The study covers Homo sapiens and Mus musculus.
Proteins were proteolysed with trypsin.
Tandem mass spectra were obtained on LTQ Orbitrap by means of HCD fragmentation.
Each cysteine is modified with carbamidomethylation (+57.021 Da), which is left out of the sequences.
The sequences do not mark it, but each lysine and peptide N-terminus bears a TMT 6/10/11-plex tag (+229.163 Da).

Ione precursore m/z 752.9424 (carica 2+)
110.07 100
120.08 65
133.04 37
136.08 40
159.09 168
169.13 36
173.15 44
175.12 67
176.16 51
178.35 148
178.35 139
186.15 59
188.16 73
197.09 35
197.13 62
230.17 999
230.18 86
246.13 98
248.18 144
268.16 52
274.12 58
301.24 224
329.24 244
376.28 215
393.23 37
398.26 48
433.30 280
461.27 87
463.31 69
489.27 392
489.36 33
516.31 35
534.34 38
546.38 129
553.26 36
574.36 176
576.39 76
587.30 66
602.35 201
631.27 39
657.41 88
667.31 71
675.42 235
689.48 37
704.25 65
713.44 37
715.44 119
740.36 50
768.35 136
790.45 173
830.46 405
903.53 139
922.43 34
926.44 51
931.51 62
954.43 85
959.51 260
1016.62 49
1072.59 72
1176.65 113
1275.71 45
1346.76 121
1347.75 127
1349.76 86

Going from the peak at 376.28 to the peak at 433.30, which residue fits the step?
The residue mass of glycine (G) is 57.02, which matches the gap of 57.02.

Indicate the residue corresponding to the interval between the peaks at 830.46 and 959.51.
Delta = 129.05; match: glutamate (E) (residue mass 129.04).

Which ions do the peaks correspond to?
376.28: y_1
433.30: y_2
546.38: y_3
675.42: y_4
790.45: y_5
903.53: y_6
1016.62: y_7
1176.65: y_8
329.24: b_1
489.27: b_2
602.35: b_3
715.44: b_4
830.46: b_5
959.51: b_6
1072.59: b_7
657.41: y_4-H2O
301.24: a_1
461.27: a_2
574.36: a_3
931.51: a_6
246.13: internal CI-CO
274.12: internal CI
133.04: imm. C(cam)
230.17: cleaved tag

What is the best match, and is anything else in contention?
VCIIDEIGK
Certainty: 0.99

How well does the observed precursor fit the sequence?
The expected m/z is 752.9441, making the error -2.3 ppm.